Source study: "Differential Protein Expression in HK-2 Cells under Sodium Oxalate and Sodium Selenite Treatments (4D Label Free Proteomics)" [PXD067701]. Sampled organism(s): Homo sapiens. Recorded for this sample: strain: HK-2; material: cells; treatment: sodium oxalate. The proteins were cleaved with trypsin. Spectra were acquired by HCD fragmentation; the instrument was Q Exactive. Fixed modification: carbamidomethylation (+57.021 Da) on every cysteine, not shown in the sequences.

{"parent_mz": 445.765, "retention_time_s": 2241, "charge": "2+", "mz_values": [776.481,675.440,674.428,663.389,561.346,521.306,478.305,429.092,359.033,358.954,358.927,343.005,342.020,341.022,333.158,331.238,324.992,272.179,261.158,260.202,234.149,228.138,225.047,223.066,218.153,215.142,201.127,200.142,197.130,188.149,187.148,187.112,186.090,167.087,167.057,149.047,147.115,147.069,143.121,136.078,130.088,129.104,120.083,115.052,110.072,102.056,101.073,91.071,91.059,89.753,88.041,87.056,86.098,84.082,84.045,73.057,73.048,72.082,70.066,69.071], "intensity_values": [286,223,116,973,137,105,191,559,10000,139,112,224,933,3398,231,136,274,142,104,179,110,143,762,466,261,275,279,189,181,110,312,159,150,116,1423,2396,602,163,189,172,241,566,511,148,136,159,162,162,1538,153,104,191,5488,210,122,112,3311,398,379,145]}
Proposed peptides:
1. GGIGQFLAK (confidence 90%)
Formula: C41H67N11O11
Calculated mass: 889.5022 Da
Explained intensity: 27%
Protein: ATP-dependent RNA helicase A (DHX9, Q08211)
Measured neutral mass: 889.515 Da
Order not shown by the fragments: G4-Q5
Interpreted peaks:
86.098  L/I immonium
663.389  y6
147.115  y1
129.104  y1-H2O
120.083  F immonium
776.481  y7
201.127  y2-NH3
218.153  y2
130.088  y1-NH3
333.158  GQF internal
84.082  K-NH3 immonium
478.305  y4
87.056  a2
200.142  a3
101.073  Q immonium
115.052  b2
228.138  b3
331.238  y3
84.045  Q-NH3 immonium